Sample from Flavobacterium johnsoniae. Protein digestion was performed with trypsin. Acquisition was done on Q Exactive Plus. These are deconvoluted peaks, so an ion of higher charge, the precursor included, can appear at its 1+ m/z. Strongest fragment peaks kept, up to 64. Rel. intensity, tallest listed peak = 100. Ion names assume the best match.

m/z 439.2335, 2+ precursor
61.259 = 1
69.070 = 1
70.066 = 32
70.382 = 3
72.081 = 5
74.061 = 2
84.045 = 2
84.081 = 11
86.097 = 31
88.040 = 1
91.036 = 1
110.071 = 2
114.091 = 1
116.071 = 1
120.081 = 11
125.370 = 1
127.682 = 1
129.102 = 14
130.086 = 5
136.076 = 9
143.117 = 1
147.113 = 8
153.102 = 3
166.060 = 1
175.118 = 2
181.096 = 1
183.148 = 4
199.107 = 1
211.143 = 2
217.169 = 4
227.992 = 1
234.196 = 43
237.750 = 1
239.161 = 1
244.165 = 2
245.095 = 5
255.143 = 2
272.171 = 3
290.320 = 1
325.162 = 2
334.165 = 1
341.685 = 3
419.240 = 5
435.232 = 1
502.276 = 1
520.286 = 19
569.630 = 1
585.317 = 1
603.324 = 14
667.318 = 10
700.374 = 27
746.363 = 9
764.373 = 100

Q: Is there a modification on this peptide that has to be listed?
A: Yes, it is modified: oxidation on M3.

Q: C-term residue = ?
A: That is arginine (R).

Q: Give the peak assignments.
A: 175.118 y1 +R, 272.171 y2 +P, 419.240 y3 +F, 520.286 y4 +T, 667.318 y5 +M[Oxidation], 334.165 y5^2, 764.373 y6 +P, 211.143 b2 +LP, 255.143 y2-NH3, 502.276 y4-H2O, 603.324 y5-CH4SO, 325.162 y5-H2O^2, 700.374 y6-CH4SO, 746.363 y6-H2O, 183.148 a2, 245.095 int. PM[Oxidation], 70.066 imm P, 74.061 imm T, 86.097 imm L/I, 120.081 imm F

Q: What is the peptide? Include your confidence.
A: LPM[Oxidation]TFPR
Estimated confidence: 99%

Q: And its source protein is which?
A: Periplasmic beta-glucosidase (SAMN05444388_101366, A0A1M5GDM2), residues 570 to 576; it is shared, with other genes numbering 1.

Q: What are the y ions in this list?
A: y1, y2, y3, y4, y5 and y6.

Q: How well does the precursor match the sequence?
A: Since the calculated m/z is 439.2337, the error works out to -0.4 ppm.

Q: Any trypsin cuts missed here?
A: None were missed.